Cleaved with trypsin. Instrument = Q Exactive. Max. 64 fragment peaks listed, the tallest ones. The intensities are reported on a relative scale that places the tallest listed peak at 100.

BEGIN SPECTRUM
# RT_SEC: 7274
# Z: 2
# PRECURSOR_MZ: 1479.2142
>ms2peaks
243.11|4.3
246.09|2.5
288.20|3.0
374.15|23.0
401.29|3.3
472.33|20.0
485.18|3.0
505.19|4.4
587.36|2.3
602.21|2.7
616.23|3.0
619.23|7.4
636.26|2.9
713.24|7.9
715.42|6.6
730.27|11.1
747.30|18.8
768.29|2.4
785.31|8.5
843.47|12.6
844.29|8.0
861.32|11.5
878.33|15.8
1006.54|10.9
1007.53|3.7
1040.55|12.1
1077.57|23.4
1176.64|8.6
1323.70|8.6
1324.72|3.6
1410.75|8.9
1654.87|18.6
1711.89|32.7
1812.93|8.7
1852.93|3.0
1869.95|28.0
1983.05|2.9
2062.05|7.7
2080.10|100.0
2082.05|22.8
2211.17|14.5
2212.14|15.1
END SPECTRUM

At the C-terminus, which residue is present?
Arginine, symbol R.

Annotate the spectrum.
y(2) +IR (288.20), y(3) +I (401.29), y(4) +A (472.33), y(5) +D (587.36), y(6) +Q (715.42), y(7) +Q (843.47), y(8) +Y (1006.54), y(9) +A (1077.57), y(10) +V (1176.64), y(11) +F (1323.70), y(12) +S (1410.75), y(14) +PF (1654.87), y(15) +G (1711.89), y(16) +T (1812.93), y(17) +G (1869.95), y(18) +L (1983.05), y(19) +P (2080.10), y(19)²⁺ (1040.55), b(2) +MN (246.09), b(3) +Q (374.15), b(4) +M (505.19), b(5) +N (619.23), b(6) +Q (747.30), b(7) +M (878.33), y(17)-NH3 (1852.93), y(19)-H2O (2062.05), b(5)-NH3 (602.21), b(6)-NH3 (730.27), b(7)-NH3 (861.32), internal NQ (243.11)

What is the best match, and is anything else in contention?
- MNQMNQMPLGTGPFSFVAYQQDAIIR (confidence 99%)

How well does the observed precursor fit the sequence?
+3.5 ppm, based on a calculated m/z of 1479.2090.

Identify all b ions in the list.
b2, b3, b4, b5, b6 and b7.